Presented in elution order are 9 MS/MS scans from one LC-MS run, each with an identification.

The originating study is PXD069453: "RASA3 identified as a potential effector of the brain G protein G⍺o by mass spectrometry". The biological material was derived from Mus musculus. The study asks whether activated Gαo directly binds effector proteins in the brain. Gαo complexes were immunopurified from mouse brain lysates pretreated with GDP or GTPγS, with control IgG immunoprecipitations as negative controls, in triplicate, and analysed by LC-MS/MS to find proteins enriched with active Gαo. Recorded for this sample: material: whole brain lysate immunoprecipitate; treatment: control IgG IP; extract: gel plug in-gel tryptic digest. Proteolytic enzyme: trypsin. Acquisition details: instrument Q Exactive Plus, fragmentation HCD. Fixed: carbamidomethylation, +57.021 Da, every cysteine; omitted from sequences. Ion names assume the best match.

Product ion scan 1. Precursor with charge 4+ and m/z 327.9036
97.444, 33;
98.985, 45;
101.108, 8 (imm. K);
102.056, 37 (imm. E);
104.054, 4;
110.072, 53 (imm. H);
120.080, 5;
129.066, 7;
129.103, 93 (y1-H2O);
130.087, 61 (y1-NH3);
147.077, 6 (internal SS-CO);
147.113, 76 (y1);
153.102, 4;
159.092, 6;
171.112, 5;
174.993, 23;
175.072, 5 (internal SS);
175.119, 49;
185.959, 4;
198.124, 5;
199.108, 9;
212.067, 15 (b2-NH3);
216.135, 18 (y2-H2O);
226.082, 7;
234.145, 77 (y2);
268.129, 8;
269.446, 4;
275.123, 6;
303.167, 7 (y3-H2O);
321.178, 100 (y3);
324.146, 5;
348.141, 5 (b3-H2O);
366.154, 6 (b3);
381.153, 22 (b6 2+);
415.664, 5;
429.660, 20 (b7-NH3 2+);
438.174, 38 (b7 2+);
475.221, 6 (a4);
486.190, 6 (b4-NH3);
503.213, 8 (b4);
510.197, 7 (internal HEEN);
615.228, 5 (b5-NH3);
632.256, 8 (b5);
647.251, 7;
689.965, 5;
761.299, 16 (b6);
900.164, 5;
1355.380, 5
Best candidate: NNHHEENISSK [almost certain]
Chemical formula: C52H81N19O21; Matched intensity: 73%; Observed mass: 1307.585 Da

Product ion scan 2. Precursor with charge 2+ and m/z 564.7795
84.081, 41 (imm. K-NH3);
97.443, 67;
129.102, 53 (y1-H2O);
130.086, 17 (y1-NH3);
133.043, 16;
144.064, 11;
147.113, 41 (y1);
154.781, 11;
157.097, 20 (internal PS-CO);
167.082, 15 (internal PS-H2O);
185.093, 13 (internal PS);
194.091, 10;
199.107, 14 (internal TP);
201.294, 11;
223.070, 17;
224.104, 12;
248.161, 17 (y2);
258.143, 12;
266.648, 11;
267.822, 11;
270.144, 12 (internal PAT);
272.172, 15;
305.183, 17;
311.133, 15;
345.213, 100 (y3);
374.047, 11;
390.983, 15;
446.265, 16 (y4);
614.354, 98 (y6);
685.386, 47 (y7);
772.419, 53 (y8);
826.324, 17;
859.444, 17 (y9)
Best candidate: DGPSSAPATPTK [almost certain]
Chemical formula: C47H77N13O19; Matched intensity: 68%; Observed mass: 1127.544 Da

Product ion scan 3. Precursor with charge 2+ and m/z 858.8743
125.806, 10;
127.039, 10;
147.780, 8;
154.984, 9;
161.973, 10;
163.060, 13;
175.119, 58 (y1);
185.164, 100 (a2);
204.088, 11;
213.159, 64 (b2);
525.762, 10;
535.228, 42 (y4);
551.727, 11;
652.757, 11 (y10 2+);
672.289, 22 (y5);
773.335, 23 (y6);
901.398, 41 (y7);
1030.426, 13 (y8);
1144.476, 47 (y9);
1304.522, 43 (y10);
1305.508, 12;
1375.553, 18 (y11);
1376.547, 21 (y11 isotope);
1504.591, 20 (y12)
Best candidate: LVEACNEQTHNMDR [almost certain]
Chemical formula: C67H109N23O26S2; Matched intensity: 83%; Observed mass: 1715.734 Da

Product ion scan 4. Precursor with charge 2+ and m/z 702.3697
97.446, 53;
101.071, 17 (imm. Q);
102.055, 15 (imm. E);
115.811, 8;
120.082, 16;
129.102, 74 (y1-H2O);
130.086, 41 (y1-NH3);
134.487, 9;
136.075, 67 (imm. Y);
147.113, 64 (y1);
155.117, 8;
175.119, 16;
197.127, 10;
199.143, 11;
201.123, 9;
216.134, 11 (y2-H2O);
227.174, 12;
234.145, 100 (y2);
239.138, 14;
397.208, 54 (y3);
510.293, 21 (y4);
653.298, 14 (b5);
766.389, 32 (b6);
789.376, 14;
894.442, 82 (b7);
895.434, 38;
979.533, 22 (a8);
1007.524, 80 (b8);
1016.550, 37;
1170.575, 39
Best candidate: [-17.0265]-QREQQLQLYSK [almost certain]
Chemical formula: C61H98N18O20; Matched intensity: 70%; Observed mass: 1402.725 Da

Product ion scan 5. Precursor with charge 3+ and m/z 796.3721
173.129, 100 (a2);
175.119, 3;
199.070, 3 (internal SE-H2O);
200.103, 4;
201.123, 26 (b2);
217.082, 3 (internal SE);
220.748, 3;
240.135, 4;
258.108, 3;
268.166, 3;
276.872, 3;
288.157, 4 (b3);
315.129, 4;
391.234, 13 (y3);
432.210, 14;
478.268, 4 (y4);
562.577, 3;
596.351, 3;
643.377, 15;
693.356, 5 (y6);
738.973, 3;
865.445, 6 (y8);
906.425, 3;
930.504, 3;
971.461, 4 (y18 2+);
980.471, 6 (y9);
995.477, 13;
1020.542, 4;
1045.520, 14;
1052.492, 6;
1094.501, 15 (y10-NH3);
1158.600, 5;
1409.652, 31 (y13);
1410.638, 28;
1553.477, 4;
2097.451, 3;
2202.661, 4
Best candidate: SISGTSTSEKPNSMDTANTSPFK [highly likely]
Chemical formula: C98H159N27O40S; Matched intensity: 59%; Observed mass: 2386.094 Da

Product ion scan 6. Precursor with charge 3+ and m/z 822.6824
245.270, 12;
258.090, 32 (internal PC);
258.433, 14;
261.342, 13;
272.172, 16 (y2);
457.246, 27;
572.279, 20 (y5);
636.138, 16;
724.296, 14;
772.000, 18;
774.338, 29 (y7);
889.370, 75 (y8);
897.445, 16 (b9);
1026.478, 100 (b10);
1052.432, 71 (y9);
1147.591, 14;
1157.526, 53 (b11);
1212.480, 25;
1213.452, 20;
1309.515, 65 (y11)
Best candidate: GSQVTHSSLEMPCYDSDDANPR [highly likely]
Chemical formula: C99H152N30O40S2; Matched intensity: 74%; Observed mass: 2465.025 Da

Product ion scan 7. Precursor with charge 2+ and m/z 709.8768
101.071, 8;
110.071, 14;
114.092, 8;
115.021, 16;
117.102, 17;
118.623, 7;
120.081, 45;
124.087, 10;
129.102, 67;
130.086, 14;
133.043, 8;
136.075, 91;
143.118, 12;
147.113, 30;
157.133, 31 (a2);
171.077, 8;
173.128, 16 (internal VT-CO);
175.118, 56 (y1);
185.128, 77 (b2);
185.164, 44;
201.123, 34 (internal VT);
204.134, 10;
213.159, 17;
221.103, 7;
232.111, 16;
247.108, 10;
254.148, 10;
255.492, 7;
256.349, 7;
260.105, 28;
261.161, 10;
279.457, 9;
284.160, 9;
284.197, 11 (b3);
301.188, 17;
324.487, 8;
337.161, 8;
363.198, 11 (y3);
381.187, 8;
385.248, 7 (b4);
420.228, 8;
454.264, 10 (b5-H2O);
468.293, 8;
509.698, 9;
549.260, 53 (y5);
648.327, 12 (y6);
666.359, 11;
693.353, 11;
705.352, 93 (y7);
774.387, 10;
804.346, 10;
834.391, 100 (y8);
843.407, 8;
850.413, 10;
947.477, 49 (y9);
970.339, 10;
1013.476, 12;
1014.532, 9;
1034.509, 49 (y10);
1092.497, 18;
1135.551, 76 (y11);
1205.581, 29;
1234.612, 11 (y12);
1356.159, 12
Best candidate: LAVTSLEGVGESTR [almost certain]
Chemical formula: C59H103N17O23; Matched intensity: 48%; Observed mass: 1417.739 Da

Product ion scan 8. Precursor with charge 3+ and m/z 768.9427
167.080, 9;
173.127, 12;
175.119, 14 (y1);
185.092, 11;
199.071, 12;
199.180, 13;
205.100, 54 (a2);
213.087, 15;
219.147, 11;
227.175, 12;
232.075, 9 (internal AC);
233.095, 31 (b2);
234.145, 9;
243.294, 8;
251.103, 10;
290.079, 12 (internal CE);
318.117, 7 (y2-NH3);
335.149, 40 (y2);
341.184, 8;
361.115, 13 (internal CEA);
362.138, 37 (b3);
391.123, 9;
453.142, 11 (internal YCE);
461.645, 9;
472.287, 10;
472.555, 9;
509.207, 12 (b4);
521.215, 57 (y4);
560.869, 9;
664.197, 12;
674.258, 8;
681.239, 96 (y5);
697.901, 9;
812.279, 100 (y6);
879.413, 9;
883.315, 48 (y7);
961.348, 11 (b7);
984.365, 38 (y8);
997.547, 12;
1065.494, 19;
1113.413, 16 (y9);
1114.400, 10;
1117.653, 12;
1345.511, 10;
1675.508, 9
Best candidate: TMEFYCEACETAMCGECR [almost certain]
Chemical formula: C90H137N25O34S6; Matched intensity: 68%; Observed mass: 2303.806 Da

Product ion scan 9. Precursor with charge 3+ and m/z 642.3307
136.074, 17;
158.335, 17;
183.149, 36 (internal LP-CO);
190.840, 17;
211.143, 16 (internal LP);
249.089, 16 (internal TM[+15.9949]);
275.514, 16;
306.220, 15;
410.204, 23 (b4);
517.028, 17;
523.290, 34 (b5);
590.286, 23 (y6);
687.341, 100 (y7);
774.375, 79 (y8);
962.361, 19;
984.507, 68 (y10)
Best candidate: [-17.0265]-QLANITM[+15.9949]GLPLSPAADSAR [highly likely]
Chemical formula: C82H137N23O28S; Matched intensity: 77%; Observed mass: 1923.970 Da